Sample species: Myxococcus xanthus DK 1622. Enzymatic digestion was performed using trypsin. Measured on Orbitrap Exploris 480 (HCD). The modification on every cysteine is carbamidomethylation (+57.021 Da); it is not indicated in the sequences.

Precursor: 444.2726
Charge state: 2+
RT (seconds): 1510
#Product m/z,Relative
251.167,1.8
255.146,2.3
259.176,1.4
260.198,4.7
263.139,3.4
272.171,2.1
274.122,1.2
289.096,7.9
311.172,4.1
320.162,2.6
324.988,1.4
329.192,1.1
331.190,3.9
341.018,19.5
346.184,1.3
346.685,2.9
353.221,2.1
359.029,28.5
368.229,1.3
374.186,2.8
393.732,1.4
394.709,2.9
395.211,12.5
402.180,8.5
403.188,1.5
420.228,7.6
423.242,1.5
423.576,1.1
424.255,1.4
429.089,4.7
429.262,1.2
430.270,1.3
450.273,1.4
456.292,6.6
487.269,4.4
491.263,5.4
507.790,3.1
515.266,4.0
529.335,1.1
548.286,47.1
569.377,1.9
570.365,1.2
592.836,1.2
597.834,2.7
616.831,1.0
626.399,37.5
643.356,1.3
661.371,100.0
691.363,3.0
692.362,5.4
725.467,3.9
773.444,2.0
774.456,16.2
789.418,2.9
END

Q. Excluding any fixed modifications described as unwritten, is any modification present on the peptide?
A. None.

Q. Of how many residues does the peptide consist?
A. It contains 8 residues.

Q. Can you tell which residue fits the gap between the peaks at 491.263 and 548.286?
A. Measured gap 57.023 versus residue mass 57.021: a match to glycine (G).

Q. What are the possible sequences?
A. LLLGACLK
How sure: confident

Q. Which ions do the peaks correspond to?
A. 260.198 y2, 274.122 internal CL, 289.096 internal GAC, 331.190 y6(2+), 402.180 internal LGAC, 420.228 y3, 491.263 y4, 548.286 y5, 661.371 y6, 774.456 y7
Looks chimeric with: YVGLALPR/2 at m/z 444.77, with 263.139 b2, 272.171 y2, 320.162 b3, 456.292 y4, 569.377 y5, 626.399 y6, 725.467 y7